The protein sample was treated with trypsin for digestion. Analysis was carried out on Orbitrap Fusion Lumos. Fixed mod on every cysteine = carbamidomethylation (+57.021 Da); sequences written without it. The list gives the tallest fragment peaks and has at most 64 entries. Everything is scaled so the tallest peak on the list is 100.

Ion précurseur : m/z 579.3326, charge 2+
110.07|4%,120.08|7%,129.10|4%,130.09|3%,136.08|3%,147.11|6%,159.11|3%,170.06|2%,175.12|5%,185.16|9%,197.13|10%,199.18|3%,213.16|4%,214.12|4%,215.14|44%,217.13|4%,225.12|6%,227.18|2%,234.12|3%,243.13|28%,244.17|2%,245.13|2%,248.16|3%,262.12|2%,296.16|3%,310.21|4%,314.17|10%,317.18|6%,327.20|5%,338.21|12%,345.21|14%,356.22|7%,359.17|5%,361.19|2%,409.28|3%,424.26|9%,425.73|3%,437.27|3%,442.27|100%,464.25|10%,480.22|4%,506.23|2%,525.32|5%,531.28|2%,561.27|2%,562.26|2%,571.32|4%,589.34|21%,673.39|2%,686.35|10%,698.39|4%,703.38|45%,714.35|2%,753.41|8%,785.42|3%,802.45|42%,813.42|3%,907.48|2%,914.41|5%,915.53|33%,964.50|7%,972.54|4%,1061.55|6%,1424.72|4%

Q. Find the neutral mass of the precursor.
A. With 1.00728 as the proton mass, (m/z − 1.00728) × 2 = 1156.651 Da.

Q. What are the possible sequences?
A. ELLVNFPPTK (near certain, 99%)

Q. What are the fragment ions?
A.
mz,ion
120.08,imm(F)
129.10,y1-H2O+
130.09,y1-NH3+
147.11,y1+
185.16,int. LV-CO
199.18,int. LL-CO
213.16,int. LV
214.12,int. VN
215.14,a2+
217.13,int. FP-CO
225.12,b2-H2O+
227.18,int. LL
234.12,int. NF-CO
243.13,b2+
245.13,int. FP
248.16,y2+
262.12,int. NF
296.16,int. PPT
327.20,y3-H2O+
338.21,b3-H2O+
345.21,y3+
356.22,b3+
359.17,int. NFP
361.19,int. VNF
424.26,y4-H2O+
437.27,b4-H2O+
442.27,y4+
571.32,y5-H2O+
589.34,y5+
686.35,y6-NH3+
698.39,b6-H2O+
703.38,y6+
785.42,y7-NH3+
802.45,y7+
915.53,y8+

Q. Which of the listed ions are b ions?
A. b2 and b3.